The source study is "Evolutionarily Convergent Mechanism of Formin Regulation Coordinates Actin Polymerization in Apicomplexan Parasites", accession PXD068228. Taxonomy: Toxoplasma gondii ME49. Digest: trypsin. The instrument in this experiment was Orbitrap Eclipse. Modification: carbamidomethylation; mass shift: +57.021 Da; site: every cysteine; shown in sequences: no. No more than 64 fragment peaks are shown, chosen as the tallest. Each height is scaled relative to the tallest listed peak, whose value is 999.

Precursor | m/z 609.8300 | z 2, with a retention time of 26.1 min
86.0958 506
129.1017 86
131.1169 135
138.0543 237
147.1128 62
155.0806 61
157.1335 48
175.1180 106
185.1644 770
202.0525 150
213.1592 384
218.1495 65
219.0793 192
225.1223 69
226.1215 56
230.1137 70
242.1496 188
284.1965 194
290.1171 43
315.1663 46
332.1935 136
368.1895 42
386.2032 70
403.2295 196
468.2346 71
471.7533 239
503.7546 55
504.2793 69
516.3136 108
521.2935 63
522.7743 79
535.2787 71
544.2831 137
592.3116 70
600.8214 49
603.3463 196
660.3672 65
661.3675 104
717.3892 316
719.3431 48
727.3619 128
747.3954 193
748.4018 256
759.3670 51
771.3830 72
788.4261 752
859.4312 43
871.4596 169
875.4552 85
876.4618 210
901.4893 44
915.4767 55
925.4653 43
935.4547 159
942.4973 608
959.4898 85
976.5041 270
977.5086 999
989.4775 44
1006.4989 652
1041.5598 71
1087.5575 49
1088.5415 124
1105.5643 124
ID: IVAM[Oxidation]ANSLANAK
Match probability: 99%
Lower-ranked matches: none found
Chemical formula: C51H91N15O17S; Bonds covered: 11 of 11; Source protein: Activating signal cointegrator 1 complex subunit 3 family 1 ASCC3L1, putative (TGME49_223390, S8G5E6); Taxon: Toxoplasma gondii; Measured neutral mass: 1217.645 Da
Peak assignments:
  86.0958 L/I immonium
  129.1017 y1-H2O
  147.1128 y1
  185.1644 a2
  213.1592 b2
  218.1495 y2
  219.0793 internal AM[Oxidation]
  284.1965 b3
  290.1171 internal AM[Oxidation]A
  315.1663 y3-NH3
  332.1935 y3
  386.2032 y4-NH3
  403.2295 y4
  468.2346 y9(2+)
  471.7533 y10-CH4SO(2+)
  503.7546 y10(2+)
  516.3136 y5
  544.2831 y11-H2O(2+)
  600.8214 p-H2O(2+)
  603.3463 y6
  717.3892 y7
  788.4261 y8
  871.4596 y9-CH4SO
  935.4547 y9
  942.4973 y10-CH4SO
  989.4775 y10-NH3
  1006.4989 y10
  1087.5575 y11-H2O
  1088.5415 y11-NH3
  1105.5643 y11